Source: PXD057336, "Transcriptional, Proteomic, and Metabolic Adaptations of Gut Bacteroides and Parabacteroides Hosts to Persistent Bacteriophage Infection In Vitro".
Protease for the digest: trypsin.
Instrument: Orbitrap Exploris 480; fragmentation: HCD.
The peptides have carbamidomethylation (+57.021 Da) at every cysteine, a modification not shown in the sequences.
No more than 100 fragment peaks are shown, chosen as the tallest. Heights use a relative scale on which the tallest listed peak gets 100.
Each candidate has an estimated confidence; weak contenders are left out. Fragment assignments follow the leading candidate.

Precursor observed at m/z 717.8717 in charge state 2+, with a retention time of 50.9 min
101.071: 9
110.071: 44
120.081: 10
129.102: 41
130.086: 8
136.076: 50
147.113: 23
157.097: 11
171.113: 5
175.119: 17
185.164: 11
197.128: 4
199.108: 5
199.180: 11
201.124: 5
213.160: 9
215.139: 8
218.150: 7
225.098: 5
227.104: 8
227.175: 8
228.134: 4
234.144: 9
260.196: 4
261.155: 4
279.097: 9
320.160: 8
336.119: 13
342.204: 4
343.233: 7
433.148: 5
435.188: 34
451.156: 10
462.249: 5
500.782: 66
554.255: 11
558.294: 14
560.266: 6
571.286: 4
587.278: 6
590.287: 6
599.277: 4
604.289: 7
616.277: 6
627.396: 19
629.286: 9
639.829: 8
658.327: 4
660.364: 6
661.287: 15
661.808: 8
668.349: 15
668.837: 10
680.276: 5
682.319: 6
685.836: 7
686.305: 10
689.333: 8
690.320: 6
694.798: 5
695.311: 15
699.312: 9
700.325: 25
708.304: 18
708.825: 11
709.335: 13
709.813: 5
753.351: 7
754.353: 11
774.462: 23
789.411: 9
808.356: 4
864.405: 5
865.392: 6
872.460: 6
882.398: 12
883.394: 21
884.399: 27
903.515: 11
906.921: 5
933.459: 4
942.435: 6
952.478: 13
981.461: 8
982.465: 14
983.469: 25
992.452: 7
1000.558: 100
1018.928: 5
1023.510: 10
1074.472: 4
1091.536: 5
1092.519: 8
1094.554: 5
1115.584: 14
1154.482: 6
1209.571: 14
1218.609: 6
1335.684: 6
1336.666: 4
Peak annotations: 120.081 = imm(F); 129.102 = a2; 130.086 = y1-NH3; 136.076 = imm(Y); 147.113 = y1; 157.097 = b2; 197.128 = int PV; 199.108 = int PE-CO; 227.104 = int PE; 279.097 = int YD; 320.160 = b3; 336.119 = int GYD; 343.233 = y3; 435.188 = b4; 500.782 = y9 2+; 558.294 = y10 2+; 627.396 = y6; 639.829 = y11 2+; 658.327 = int PEFGAR; 661.287 = b6; 668.349 = y12 2+; 774.462 = y7; 808.356 = b7; 903.515 = y8; 1000.558 = y9; 1092.519 = b10; 1115.584 = y10; 1335.684 = y12
Candidates, best first:
1. VGYDPEFGARPVK (99%)
Modifications: none
Calculated monoisotopic mass: 1433.7303 Da
Backbone bonds with an ion: 9 of 12
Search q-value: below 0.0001
Order taken from the database: G8-R10, P11-V12